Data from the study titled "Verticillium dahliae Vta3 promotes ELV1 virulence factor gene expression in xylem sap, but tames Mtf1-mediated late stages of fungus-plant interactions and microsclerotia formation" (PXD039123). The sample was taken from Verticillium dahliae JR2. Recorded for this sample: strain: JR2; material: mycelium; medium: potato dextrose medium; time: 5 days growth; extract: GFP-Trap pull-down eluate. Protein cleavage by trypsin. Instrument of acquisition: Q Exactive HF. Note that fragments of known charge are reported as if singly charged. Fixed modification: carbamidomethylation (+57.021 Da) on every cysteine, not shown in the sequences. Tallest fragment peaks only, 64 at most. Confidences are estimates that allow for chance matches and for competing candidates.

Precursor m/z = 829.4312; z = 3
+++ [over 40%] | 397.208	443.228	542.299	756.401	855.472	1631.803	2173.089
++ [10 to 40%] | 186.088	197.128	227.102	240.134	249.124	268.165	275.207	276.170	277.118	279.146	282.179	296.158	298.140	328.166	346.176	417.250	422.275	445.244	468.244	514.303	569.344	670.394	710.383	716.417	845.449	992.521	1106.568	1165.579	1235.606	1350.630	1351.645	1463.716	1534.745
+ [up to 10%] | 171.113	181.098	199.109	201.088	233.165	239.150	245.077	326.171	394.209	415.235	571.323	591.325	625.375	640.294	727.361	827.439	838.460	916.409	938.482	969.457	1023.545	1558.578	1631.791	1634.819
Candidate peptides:
- GQKPPTFVPALDENFEFFFKK	99%
Modified residues: none | Molecular formula: C121H172N26O31 | Calculated mass: 2485.2682 Da | Mass error: +1.4 ppm | Share of listed intensity explained: 65% | Backbone bonds with an ion: 15 of 20 | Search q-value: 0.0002
Fragment assignments: {"275.207": "y2", "422.275": "y3", "569.344": "y4", "716.417": "y5", "845.449": "y6", "992.521": "y7", "1106.568": "y8", "1235.606": "y9", "1350.630": "y10", "1463.716": "y11", "1534.745": "y12", "1631.803": "y13", "2173.089": "y18", "186.088": "b2", "756.401": "b7", "855.472": "b8", "1023.545": "b10", "827.439": "y6-H2O", "394.209": "b4-NH3", "591.325": "b6-H2O", "268.165": "int VPA", "282.179": "int PAL", "296.158": "int PPT", "328.166": "int PTF-H2O", "346.176": "int PTF", "397.208": "int PALD", "415.235": "int FVPA", "443.228": "int PPTF", "445.244": "int PTFV", "542.299": "int PPTFV", "640.294": "int PALDEN"}